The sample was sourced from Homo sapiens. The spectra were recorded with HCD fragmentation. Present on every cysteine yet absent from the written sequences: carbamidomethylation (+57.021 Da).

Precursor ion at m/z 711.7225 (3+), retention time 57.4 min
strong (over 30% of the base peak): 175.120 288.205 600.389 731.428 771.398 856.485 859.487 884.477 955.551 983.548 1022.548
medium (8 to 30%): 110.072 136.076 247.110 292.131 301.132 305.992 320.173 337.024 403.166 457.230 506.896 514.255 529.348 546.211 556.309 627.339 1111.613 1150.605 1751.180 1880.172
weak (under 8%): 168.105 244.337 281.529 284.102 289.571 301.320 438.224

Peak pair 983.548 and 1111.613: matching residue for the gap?
Gap of 128.065 observed, consistent with residue mass 128.059 for glutamine (Q).

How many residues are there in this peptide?
18 residues long.

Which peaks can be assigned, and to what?
175.120,y1
288.205,y2
529.348,y4
600.389,y5
731.428,y6
859.487,y7
1022.548,y8
1150.605,y9
320.173,b2
457.230,b3
514.255,b4
627.339,b5
771.398,b7
884.477,b8
983.548,b9
1111.613,b10
556.309,b10²⁺
856.485,a8
955.551,a9
292.131,internal-QY
301.132,internal-YH
110.072,immonium H
136.076,immonium Y

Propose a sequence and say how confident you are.
RYHGLSGLVQYQMAQLLR
ID confidence: confident
Other candidates: nothing close